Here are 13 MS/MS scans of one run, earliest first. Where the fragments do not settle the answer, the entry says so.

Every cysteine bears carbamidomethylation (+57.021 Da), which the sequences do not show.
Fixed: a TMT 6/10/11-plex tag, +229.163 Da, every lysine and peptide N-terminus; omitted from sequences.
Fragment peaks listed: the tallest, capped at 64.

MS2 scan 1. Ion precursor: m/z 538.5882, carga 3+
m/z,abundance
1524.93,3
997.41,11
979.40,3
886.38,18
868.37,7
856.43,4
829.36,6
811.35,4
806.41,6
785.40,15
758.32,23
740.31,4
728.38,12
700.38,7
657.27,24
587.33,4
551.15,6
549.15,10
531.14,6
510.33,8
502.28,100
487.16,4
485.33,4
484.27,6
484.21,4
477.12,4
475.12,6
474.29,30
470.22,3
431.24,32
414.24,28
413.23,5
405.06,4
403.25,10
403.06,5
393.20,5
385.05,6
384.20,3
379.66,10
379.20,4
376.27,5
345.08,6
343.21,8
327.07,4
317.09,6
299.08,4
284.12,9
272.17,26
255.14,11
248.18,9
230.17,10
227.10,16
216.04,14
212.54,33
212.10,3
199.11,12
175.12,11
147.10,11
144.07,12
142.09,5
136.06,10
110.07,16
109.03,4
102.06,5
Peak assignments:
502.28  b4
431.24  b3
474.29  a4
414.24  y4
272.17  y2
657.27  y5
758.32  y6
886.38  y8
227.10  PE internal
785.40  b7
216.04  imm Y(ph)
199.11  PE-CO internal
728.38  b6
255.14  y2-NH3
997.41  y9-H2O
175.12  y1
403.25  a3
230.17  tag ion
379.66  y6 2+
284.12  PEG internal
343.21  y3
868.37  y8-H2O
700.38  a6
484.27  b4-H2O
829.36  y7
317.09  TY[Phospho]-CO internal
345.08  TY[Phospho] internal
413.23  b3-H2O
102.06  imm E
856.43  b8
811.35  y7-H2O
327.07  TY[Phospho]-H2O internal
740.31  y6-H2O
487.16  ATY[Phospho]A internal
Hits:
  GGSAPEGATY[Phospho]AAPR: almost certain, 99%
Mods: phosphorylation on Y10 | Molecular formula: C63[13C]4H106N18[15N]O25P | Calculated monoisotopic mass: 1612.7449 Da | Precursor neutral mass: 1612.743 Da

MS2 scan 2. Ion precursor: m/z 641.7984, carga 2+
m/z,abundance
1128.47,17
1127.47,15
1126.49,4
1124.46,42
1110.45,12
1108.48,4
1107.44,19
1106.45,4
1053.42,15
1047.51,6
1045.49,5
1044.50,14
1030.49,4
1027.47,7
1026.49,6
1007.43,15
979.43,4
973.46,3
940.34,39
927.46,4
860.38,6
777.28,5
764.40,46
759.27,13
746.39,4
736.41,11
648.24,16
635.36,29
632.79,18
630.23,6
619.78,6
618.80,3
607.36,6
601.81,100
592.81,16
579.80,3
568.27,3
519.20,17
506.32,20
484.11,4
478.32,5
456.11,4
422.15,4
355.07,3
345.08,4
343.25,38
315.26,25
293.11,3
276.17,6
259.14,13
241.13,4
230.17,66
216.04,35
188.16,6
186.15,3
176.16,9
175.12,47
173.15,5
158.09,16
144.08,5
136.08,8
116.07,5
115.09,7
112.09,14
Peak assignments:
230.17  tag ion
175.12  y1
764.40  b4
940.34  y6
343.25  b1
216.04  imm Y(ph)
635.36  b3
315.26  a1
506.32  b2
632.79  precursor-H2O 2+
519.20  y3
592.81  precursor-H3PO4 2+
158.09  y1-NH3
648.24  y4
1007.43  b5
112.09  imm R-NH3
759.27  y5-H2O
259.14  y2-NH3
736.41  a4
136.08  imm Y
607.36  a3
276.17  y2
630.23  y4-H2O
478.32  a2
777.28  y5
746.39  b4-H2O
1108.48  b6
979.43  a5
345.08  Y[Phospho]T internal
422.15  YEE internal
293.11  YE internal
Hits:
  LYEEY[Phospho]TR: almost certain, 99%
Mods: phosphorylation on Y5 | Molecular formula: C52[13C]4H85N11[15N]O20P | Calculated monoisotopic mass: 1281.5845 Da | Precursor neutral mass: 1281.582 Da

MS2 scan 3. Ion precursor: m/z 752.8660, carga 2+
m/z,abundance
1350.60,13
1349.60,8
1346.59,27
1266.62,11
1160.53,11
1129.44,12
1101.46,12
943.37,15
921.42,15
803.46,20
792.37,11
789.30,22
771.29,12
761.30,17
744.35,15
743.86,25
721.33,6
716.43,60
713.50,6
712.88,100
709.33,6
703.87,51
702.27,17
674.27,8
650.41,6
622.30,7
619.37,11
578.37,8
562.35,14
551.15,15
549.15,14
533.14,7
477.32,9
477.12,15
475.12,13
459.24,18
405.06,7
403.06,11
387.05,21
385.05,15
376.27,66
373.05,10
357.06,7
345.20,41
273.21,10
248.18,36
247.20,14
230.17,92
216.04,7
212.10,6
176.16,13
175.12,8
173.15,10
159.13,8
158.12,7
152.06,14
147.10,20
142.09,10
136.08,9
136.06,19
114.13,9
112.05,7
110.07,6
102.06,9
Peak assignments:
230.17  tag ion
376.27  y1
716.43  y4
703.87  precursor-H3PO4 2+
345.20  b1
743.86  precursor-H2O 2+
789.30  b4
803.46  y5
459.24  b2
761.30  a4
702.27  b3
943.37  b6
744.35  precursor-NH3 2+
562.35  y2
771.29  b4-H2O
1101.46  a7
1129.44  b7
619.37  y3
1160.53  y7
136.08  imm Y
674.27  a3
216.04  imm Y(ph)
Hits:
  DNY[Phospho]SPGWK: almost certain, 99%
Mods: phosphorylation on Y3 | Molecular formula: C60[13C]8H100N13[15N]2O21P | Calculated monoisotopic mass: 1503.7165 Da | Precursor neutral mass: 1503.717 Da

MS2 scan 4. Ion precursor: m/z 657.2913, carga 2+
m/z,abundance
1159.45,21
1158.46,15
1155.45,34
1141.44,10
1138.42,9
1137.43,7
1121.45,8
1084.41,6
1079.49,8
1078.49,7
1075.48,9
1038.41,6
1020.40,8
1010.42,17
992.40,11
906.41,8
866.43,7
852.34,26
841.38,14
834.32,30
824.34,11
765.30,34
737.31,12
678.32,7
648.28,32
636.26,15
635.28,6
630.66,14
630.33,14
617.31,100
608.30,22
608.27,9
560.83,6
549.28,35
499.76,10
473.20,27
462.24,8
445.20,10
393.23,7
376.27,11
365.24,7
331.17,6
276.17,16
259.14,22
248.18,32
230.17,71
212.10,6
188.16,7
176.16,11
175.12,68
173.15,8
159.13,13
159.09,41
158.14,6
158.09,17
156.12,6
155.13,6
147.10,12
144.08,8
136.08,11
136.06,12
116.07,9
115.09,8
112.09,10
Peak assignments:
230.17  tag ion
175.12  y1
159.09  imm W
549.28  y4
765.30  b3
648.28  precursor-H2O 2+
834.32  b4-H2O
473.20  b1
852.34  b4
608.30  precursor-H3PO4 2+
259.14  y2-NH3
158.09  y1-NH3
1010.42  a5
276.17  y2
636.26  b2
841.38  y6
737.31  a3
824.34  a4
136.08  imm Y
112.09  imm R-NH3
445.20  a1
608.27  a2
1020.40  b5-H2O
1121.45  b6-H2O
462.24  y3
678.32  y5
1038.41  b5
Hits:
  Y[Phospho]YESWTR: almost certain, 99%
Mods: phosphorylation on Y1 | Molecular formula: C55[13C]4H82N12[15N]O19P | Calculated monoisotopic mass: 1312.5692 Da | Precursor neutral mass: 1312.568 Da

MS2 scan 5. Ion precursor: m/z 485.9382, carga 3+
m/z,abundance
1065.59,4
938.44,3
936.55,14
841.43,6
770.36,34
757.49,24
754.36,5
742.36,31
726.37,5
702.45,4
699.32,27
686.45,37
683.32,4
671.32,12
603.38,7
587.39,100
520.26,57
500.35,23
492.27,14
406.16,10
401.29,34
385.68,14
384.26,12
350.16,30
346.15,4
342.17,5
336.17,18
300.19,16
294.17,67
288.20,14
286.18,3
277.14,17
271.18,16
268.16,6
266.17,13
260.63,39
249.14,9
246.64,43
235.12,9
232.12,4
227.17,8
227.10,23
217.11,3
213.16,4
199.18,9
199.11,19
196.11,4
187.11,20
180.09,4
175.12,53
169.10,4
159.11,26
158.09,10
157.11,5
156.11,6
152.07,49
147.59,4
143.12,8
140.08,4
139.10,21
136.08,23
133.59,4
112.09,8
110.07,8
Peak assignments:
175.12  y1
271.18  y2-NH3
288.20  y2
158.09  y1-NH3
112.09  imm R-NH3
157.11  y1-H2O
342.17  y5 2+
754.36  y6
683.32  y5
702.45  b2
Hits:
  DKAVES[Phospho]LR: highly likely, 90%
Mods: phosphorylation on S6 | Molecular formula: C54[13C]8H109N14[15N]2O21P | Calculated monoisotopic mass: 1454.7900 Da | Precursor neutral mass: 1454.793 Da

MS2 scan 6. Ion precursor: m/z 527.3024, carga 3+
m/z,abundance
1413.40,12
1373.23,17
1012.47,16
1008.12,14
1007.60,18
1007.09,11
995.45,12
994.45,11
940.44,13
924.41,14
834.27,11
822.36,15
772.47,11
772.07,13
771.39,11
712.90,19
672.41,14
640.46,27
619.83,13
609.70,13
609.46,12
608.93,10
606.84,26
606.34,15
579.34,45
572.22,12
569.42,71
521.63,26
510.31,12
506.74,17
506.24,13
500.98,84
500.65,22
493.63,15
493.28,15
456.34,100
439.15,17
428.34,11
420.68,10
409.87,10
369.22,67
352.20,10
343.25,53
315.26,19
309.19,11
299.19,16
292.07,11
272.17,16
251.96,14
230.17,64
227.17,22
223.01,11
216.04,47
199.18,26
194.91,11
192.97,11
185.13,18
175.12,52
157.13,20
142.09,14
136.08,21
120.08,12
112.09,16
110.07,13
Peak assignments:
456.34  b2
569.42  b3
369.22  y3
230.17  tag ion
343.25  b1
175.12  y1
216.04  imm Y(ph)
579.34  y5-NH3
640.46  b4
199.18  LL-CO internal
227.17  LL internal
136.08  imm Y
157.13  LA-CO internal
315.26  a1
185.13  LA internal
112.09  imm R-NH3
272.17  y2
606.34  b8 2+
822.36  y6-NH3
506.24  y8 2+
940.44  y7
995.45  y8-NH3 13C
572.22  TY[Phospho]AR internal
428.34  a2
994.45  y8-NH3
352.20  y3-NH3
Hits:
  LLLATY[Phospho]ARPPR: almost certain, 99%
Mods: phosphorylation on Y6 | Molecular formula: C67[13C]4H120N18[15N]O19P | Calculated monoisotopic mass: 1578.8850 Da | Precursor neutral mass: 1578.885 Da

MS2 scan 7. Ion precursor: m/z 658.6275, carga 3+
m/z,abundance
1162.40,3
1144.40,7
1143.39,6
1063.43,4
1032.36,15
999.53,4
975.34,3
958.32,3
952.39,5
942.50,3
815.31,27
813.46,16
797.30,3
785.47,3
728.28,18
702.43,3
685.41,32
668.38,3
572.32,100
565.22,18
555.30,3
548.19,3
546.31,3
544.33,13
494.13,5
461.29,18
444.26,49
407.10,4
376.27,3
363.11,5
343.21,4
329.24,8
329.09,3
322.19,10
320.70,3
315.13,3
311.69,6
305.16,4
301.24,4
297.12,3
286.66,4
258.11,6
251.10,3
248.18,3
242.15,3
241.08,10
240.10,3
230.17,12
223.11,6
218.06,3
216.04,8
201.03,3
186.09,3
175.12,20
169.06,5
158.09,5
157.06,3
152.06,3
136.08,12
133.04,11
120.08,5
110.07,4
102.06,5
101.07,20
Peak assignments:
572.32  b3
444.26  b2
685.41  b4
815.31  y5
175.12  y1
101.07  imm Q
728.28  y4
565.22  y3
813.46  b5
1032.36  y7
544.33  a3
136.08  imm Y
230.17  tag ion
133.04  imm C(cam)
322.19  y2
329.24  b1
216.04  imm Y(ph)
1144.40  y8-H2O 13C
1143.39  y8-H2O
223.11  SY-CO internal
258.11  QE internal
102.06  imm E
494.13  SYY[Phospho] internal
158.09  y1-NH3
120.08  imm F
305.16  y2-NH3
407.10  YY[Phospho] internal
999.53  b7
301.24  a1
315.13  QEG internal
240.10  QE-H2O internal
297.12  QEG-H2O internal
975.34  y6
555.30  b3-NH3
668.38  b4-NH3
942.50  b6
242.15  QL internal
797.30  y5-H2O
785.47  a5
548.19  y3-NH3
958.32  y6-NH3
251.10  SY internal
218.06  GC internal
Hits:
  VDQLQEGCSYY[Phospho]FR: almost certain, 98%
Mods: phosphorylation on Y11 | Molecular formula: C81[13C]4H126N20[15N]O29PS | Calculated monoisotopic mass: 1972.8593 Da | Precursor neutral mass: 1972.861 Da

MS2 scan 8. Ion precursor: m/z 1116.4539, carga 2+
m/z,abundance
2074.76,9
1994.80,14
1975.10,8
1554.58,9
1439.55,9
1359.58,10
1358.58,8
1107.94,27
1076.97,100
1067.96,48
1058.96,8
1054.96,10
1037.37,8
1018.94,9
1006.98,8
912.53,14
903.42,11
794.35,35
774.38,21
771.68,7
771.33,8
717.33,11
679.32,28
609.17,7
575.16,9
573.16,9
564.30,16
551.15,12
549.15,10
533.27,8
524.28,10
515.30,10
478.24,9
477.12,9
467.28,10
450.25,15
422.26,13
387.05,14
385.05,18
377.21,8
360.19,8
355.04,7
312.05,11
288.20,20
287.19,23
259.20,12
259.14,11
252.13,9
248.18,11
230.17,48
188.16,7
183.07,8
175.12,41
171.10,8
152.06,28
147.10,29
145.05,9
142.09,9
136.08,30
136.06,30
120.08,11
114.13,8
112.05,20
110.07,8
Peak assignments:
230.17  tag ion
175.12  y1
794.35  b5
136.08  imm Y
679.32  b4
1107.94  precursor-NH3 2+
287.19  b1
774.38  y6
564.30  b3
450.25  b2
422.26  a2
259.20  a1
903.42  y7
120.08  imm F
259.14  y2-NH3
524.28  y4
377.21  y3
1037.37  b6
360.19  y3-NH3
Hits:
  GYNDDY[Phospho]YEESYFTTR: highly likely, 95%
Mods: phosphorylation on Y6 | Molecular formula: C94[13C]4H132N20[15N]O37P | Calculated monoisotopic mass: 2230.8935 Da | Precursor neutral mass: 2230.893 Da

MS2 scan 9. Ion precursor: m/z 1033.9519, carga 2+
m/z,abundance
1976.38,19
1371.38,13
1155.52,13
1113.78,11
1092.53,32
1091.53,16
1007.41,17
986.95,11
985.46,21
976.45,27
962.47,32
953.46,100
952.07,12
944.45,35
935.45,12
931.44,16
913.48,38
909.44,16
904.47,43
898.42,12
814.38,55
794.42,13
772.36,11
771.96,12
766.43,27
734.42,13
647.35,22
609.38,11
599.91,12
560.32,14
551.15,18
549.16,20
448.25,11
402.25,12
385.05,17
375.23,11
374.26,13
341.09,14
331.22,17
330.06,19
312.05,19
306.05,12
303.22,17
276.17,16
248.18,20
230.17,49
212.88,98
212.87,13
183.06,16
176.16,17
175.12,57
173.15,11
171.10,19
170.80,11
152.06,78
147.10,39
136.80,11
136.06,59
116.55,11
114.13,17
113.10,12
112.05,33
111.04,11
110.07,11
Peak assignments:
175.12  y1
814.38  y6
230.17  tag ion
766.43  a6
647.35  b5
331.22  b1
303.22  a1
276.17  y2
560.32  b4
794.42  b6
374.26  a2
1155.52  b9-H3PO4
402.25  b2
375.23  y3
Hits:
  TAGTSFM[Oxidation]MT[Phospho]PY[Phospho]VVTR: about even, 60%
  TAGTSFMM[Oxidation]T[Phospho]PY[Phospho]VVTR: less likely, 35%
Precursor neutral mass: 2065.889 Da

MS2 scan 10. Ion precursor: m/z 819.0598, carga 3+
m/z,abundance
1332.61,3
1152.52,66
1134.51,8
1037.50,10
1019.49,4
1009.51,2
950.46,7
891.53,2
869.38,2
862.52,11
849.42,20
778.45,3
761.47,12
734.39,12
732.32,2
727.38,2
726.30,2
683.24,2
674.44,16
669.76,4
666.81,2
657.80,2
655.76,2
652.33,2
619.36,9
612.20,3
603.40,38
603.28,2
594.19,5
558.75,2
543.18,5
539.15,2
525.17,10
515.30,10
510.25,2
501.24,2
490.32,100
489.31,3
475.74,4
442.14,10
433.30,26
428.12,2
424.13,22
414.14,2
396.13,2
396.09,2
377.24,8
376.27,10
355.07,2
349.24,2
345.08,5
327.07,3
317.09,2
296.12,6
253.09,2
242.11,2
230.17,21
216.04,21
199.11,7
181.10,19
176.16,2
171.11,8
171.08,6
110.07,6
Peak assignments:
490.32  b2
1152.52  b8
603.40  y4
433.30  y2
424.13  PTY[Phospho]-H2O internal
230.17  tag ion
216.04  imm Y(ph)
849.42  b5
181.10  PT-H2O internal
674.44  y5
761.47  y6
734.39  b4
862.52  y7
442.14  PTY[Phospho] internal
1037.50  b7
376.27  y1
619.36  b3
1134.51  b8-H2O
377.24  b1
171.11  LG internal
950.46  b6
199.11  PT internal
543.18  PTY[Phospho]T internal
345.08  TY[Phospho] internal
1019.49  b7-H2O
1332.61  b10-H2O
327.07  TY[Phospho]-H2O internal
1009.51  a7
317.09  TY[Phospho]-CO internal
349.24  a1
652.33  y10 2+
Hits:
  FLEDDTSDPTY[Phospho]TSALGGK: about even, 60%
  FLEDDTSDPT[Phospho]YTSALGGK: less likely, 35%
Precursor neutral mass: 2454.158 Da

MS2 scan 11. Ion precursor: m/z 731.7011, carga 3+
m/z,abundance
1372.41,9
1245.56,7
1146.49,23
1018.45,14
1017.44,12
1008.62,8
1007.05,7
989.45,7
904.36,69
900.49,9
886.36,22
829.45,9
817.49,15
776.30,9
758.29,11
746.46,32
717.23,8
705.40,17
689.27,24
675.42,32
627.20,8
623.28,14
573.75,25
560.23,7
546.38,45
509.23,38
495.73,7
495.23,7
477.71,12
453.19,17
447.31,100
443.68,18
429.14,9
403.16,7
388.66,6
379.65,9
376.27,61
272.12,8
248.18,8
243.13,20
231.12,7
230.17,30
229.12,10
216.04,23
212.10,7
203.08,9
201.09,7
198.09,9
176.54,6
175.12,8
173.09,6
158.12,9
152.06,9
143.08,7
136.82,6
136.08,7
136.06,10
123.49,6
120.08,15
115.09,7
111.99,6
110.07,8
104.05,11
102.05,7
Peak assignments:
447.31  y2
904.36  b5
376.27  y1
546.38  y3
675.42  y4
746.46  y5
230.17  tag ion
689.27  b3
216.04  imm Y(ph)
1146.49  b7
886.36  b5-H2O
243.13  IE internal
817.49  y6
1018.45  b6 13C
1017.44  b6
104.05  imm M
758.29  b4-H2O
229.12  EV internal
776.30  b4
203.08  MA internal
272.12  AAE internal
1245.56  b8
136.08  imm Y
989.45  a6
143.08  AA internal
231.12  VM internal
115.09  AA-CO internal
201.09  AE internal
102.05  imm E
403.16  MAAE internal
560.23  b2
173.09  AE-CO internal
Hits:
  SY[Phospho]ESQIEVMAAEVAK: almost certain, 99%
Mods: phosphorylation on Y2 | Molecular formula: C87[13C]8H156N19[15N]2O33PS | Calculated monoisotopic mass: 2192.0842 Da | Precursor neutral mass: 2192.081 Da

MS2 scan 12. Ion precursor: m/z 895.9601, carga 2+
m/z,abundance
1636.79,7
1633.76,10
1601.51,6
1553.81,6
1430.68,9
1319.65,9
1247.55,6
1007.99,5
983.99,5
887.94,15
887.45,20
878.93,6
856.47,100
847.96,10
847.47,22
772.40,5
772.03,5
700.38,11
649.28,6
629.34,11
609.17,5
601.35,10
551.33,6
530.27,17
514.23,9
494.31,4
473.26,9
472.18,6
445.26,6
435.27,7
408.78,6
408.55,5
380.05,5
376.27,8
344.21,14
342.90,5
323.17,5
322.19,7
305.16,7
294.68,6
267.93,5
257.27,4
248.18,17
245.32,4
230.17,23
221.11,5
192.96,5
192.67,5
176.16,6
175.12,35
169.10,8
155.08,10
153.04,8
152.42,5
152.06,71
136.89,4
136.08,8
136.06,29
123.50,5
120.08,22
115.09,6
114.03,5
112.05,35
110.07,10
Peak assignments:
175.12  y1
230.17  tag ion
120.08  imm F
887.45  precursor-NH3 2+
530.27  b3
344.21  b1
700.38  b5
629.34  b4
601.35  a4
473.26  b2
136.08  imm Y
435.27  y3
322.19  y2
305.16  y2-NH3
445.26  a2
Hits:
  NEGVATY[Phospho]AAAVLFR: more likely than not, 80%
  NEGVAT[Phospho]YAAAVLFR: less likely, 5%
Precursor neutral mass: 1789.906 Da

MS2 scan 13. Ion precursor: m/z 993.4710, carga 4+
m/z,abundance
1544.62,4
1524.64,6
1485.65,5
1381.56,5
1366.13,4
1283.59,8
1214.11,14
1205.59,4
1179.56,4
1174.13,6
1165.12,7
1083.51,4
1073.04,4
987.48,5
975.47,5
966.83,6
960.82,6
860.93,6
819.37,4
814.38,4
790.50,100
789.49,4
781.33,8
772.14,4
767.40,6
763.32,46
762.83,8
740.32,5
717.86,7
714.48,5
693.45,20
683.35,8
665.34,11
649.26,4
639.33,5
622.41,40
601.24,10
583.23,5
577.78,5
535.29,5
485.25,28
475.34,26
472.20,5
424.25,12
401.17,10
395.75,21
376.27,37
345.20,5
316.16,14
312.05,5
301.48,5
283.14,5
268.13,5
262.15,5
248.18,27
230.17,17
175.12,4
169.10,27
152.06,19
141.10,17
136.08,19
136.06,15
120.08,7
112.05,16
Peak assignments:
790.50  y5
763.32  b5-H2O
622.41  y3
376.27  y1
485.25  b3-H3PO4
169.10  PA internal
475.34  y2
395.75  y5 2+
693.45  y4
136.08  imm Y
141.10  PA-CO internal
230.17  tag ion
1214.11  y20 2+
316.16  PAF internal
401.17  PSTD internal
601.24  PSTDAE internal
781.33  b5
683.35  b5-H3PO4
1283.59  b11-H3PO4
120.08  imm F
1381.56  b11
1485.65  b26-H3PO4 2+
283.14  PAN internal
345.20  b1
472.20  PSTDA internal
583.23  b3
1083.51  b9-H3PO4
1544.62  b12
1073.04  y17 2+
1205.59  y20-NH3 2+
Hits:
  DAS[Phospho]PTPSTDAEYPANGSGADRIY[Phospho]DLNIPAFVK: more likely than not, 75%
  DAS[Phospho]PTPSTDAEYPANGS[Phospho]GADRIYDLNIPAFVK: less likely, 10%
Precursor neutral mass: 3969.855 Da

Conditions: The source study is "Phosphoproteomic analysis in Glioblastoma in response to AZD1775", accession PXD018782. The analysed material came from Homo sapiens. Recorded for this sample: strain: patient-derived xenograft line GBM12; material: glioblastoma xenograft tumour tissue; health: glioblastoma; method: TMT5plex labelling. Peptides were generated by digestion with trypsin. Ion dissociation was performed by HCD.